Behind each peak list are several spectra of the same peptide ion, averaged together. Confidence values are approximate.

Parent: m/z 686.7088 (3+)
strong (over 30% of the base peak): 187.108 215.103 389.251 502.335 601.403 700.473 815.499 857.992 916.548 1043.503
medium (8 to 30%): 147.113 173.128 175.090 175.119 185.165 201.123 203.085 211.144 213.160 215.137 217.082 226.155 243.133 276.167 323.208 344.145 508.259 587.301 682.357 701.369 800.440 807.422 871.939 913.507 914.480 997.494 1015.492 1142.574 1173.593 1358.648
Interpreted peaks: 175.12 -> y1, 276.17 -> y2, 389.25 -> y3, 502.34 -> y4, 601.40 -> y5, 700.47 -> y6, 815.50 -> y7, 916.55 -> y8, 857.99 -> y15²⁺, 215.10 -> b2, 344.15 -> b3, 1043.50 -> b9, 1142.57 -> b10, 1358.65 -> b12, 913.51 -> y16-H2O²⁺, 187.11 -> a2, 173.13 -> internal-VT-CO, 185.17 -> internal-VL-CO, 201.12 -> internal-VT, 213.16 -> internal-VL, 215.14 -> internal-IT, 217.08 -> internal-TD, 226.16 -> internal-PK, 323.21 -> internal-PPK
Proposed peptide: DVEPPKFTEVTDVVLITR [near certain, 99%]
Elemental formula: C93H152N22O30
Intensity explained: 81%
From protein: L-arabinose-binding periplasmic protein (araF, P02924)
Location: 297-314
Residues the ladder does not order: D1-V2, P4-E9

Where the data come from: Organism of origin: Escherichia coli. Acquired with HCD fragmentation.